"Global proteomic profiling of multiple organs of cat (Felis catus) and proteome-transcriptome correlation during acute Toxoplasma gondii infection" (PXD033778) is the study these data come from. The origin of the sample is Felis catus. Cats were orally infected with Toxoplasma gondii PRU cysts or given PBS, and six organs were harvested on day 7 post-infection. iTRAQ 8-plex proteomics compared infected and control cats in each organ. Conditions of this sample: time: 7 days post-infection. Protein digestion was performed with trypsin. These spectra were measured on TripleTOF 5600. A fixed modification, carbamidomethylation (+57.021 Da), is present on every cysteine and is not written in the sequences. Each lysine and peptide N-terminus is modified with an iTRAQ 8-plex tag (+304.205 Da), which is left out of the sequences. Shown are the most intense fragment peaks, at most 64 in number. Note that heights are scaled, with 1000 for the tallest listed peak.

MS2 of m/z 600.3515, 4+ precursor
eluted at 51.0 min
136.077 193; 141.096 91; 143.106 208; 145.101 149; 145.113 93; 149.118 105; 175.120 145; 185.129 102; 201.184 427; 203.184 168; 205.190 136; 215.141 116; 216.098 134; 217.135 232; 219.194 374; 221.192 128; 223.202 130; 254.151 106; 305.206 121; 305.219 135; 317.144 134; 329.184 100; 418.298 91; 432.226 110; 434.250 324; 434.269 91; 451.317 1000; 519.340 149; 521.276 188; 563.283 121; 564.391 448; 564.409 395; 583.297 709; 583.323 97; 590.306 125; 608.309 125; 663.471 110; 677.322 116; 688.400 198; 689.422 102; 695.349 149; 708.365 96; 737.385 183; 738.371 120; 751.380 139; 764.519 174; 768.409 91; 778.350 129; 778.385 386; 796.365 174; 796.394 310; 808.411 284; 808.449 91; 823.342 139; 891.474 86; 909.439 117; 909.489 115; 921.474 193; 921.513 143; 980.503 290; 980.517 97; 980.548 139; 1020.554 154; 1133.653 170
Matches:
  YDPGALVIPFSGALELK	strong, 90%
PTMs: only the fixed ones; Chemical formula: C99[13C]14H180N24[15N]2O30; Intensity explained: 29%; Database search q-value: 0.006; Protein match: Obg-like ATPase 1 (OLA1, A0ABI7ZCH6); Position in protein: 254-270; Protein's organism: Felis catus; Order not fixed by the main ion series: Y1-D2, P3-G4, P9-E15
Peak labels: {"136.077": "Imm-Y", "216.098": "int SGA", "329.184": "int SGAL", "451.317": "y1", "564.409": "y2", "583.297": "b2", "737.385": "b4", "808.411": "b5", "921.513": "b6", "1020.554": "b7", "1133.653": "b8"}